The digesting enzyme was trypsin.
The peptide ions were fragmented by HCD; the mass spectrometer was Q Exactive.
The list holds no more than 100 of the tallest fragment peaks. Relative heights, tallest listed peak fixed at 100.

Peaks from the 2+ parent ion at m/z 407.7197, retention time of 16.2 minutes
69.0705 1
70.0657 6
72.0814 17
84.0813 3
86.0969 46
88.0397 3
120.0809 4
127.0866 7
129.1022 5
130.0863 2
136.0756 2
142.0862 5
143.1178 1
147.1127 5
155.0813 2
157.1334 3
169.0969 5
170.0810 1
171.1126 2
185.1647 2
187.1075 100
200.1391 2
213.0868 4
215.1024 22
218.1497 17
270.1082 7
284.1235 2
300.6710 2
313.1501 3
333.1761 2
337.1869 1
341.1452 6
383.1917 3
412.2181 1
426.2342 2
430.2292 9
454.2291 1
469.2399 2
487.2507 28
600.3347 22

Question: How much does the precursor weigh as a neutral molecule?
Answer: Applying (m/z − 1.00728) × 2 yields 813.425 Da.

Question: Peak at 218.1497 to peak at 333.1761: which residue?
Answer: Difference 115.0264, in line with aspartate (D) (residue mass 115.0269).

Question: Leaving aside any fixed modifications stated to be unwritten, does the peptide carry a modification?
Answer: No, none to report.

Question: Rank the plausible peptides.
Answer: DVIGPDAK (99%)

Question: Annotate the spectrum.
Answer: [(70.0657, "imm. P"), (72.0814, "imm. V"), (84.0813, "imm. K-NH3"), (86.0969, "imm. L/I"), (88.0397, "a1"), (127.0866, "internal GP-CO"), (129.1022, "y1-H2O"), (130.0863, "y1-NH3"), (143.1178, "internal IG-CO"), (147.1127, "y1"), (155.0813, "internal GP"), (171.1126, "internal IG"), (187.1075, "a2"), (200.1391, "y2-H2O"), (213.0868, "internal PD"), (215.1024, "b2"), (218.1497, "y2"), (270.1082, "internal GPD"), (284.1235, "internal PDA"), (300.6710, "y6++"), (333.1761, "y3"), (341.1452, "internal GPDA"), (383.1917, "internal IGPD"), (412.2181, "y4-H2O"), (430.2292, "y4"), (469.2399, "y5-H2O"), (487.2507, "y5"), (600.3347, "y6")]

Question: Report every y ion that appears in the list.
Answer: y1, y2, y3, y4, y5 and y6.

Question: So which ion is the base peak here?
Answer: The peak at m/z 187.1075 is a2: the first 2 residues (DV), charge 1+, minus CO.

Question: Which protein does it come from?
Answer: Phosphoglycerate kinase (pgk, A3DBQ0, Acetivibrio thermocellus), residues 97 to 104.

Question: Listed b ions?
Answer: b2.